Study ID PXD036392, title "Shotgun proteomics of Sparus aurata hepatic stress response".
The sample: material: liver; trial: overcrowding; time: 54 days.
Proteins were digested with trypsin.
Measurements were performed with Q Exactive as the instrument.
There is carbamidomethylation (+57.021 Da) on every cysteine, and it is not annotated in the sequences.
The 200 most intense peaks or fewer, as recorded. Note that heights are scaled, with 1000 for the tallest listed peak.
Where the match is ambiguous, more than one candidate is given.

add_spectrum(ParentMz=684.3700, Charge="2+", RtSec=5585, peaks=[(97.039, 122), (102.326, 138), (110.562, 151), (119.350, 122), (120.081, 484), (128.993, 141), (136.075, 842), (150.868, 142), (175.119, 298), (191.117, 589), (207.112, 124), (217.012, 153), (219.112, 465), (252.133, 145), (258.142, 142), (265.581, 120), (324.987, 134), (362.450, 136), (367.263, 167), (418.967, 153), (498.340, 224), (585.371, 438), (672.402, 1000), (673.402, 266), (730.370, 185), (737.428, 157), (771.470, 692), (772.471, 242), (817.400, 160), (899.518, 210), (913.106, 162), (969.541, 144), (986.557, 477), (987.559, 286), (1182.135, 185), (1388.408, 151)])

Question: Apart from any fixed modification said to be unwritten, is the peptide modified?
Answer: Modifications to report: none.

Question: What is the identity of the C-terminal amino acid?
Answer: Residue: arginine (R).

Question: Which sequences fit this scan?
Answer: AFYSQVSSPLLR
P(correct): 0.99

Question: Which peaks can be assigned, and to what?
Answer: 175.119: y1+, 498.340: y4+, 585.371: y5+, 672.402: y6+, 771.470: y7+, 986.557: y9+, 219.112: b2+, 969.541: y9-NH3+, 191.117: a2+, 120.081: imm. F, 136.075: imm. Y, 673.402: y6+ isotope, 772.471: y7+ isotope, 987.559: y9+ isotope